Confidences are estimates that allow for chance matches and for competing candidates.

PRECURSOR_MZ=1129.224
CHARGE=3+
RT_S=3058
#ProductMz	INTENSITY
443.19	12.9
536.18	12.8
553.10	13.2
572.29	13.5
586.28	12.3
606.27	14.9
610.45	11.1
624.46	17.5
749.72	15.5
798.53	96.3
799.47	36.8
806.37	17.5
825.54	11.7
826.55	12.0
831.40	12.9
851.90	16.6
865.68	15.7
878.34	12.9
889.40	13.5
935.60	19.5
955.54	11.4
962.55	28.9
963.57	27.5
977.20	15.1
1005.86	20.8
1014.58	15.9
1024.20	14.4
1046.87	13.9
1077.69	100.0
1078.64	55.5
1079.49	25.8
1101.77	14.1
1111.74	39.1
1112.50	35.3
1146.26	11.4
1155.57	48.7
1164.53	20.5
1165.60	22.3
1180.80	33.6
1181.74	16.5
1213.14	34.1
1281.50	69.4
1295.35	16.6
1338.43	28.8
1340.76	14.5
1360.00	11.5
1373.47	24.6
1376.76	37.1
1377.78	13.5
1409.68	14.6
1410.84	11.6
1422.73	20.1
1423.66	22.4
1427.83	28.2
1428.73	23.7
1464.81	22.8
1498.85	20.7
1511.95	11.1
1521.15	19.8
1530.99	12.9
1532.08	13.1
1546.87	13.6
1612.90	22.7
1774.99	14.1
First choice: AQGADVVAIHN[+0.9840]SPDGININASC[+57.0215]GSTHPEILQAK
Probability: 0.80
Other contenders: AQGADVVAIHNSPDGIN[+0.9840]INASC[+57.0215]GSTHPEILQAK - 0.05
Peak identities, assuming the first: 798.53 [y7] | 935.60 [y8] | 1180.80 [y11] | 1340.76 [y12] | 1427.83 [y13] | 1498.85 [y14] | 1612.90 [y15] | 977.20 [y18²⁺] | 1005.86 [y19²⁺] | 1111.74 [y21²⁺] | 1281.50 [y24²⁺] | 1373.47 [y26²⁺] | 1422.73 [y27²⁺] | 443.19 [b5] | 825.54 [b9] | 962.55 [b10] | 1077.69 [b11] | 1164.53 [b12] | 1376.76 [b14] | 1546.87 [b16] | 1146.26 [y22-H2O²⁺] | 624.46 [b7-NH3] | 1511.95 [b30-H2O²⁺] | 799.47 [y7 iso1] | 1078.64 [b11 iso1] | 1181.74 [y11 iso1] | 1377.78 [b14 iso1] | 1428.73 [y13 iso1]

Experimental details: The sample material stems from Cutibacterium granulosum DSM 20700. Enzyme: trypsin. Recorded with CID fragmentation (instrument: Orbitrap Fusion Lumos). Expect fragment mass errors of up to 0.5 m/z.